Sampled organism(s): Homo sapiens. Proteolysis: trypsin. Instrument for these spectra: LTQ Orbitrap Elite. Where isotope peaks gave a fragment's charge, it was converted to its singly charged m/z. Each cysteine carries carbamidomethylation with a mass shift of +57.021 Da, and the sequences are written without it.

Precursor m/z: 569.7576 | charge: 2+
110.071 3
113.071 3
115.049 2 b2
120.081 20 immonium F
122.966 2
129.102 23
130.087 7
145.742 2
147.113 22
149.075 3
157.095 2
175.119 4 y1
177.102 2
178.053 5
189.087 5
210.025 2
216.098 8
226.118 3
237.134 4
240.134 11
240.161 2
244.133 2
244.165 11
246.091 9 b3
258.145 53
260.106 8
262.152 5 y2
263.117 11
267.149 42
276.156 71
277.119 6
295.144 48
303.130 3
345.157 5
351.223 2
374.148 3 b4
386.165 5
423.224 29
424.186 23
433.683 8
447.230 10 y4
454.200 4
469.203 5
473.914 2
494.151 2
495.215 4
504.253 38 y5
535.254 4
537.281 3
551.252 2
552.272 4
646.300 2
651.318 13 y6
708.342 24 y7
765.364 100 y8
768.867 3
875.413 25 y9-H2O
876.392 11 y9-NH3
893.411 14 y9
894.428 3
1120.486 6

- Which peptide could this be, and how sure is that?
  GGMQGGFGGQSR
Reliability: firm, 99%

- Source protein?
  Scaffold attachment factor B1 (SAFB, Q15424), residues 891 to 902.

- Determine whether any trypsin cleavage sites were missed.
  No.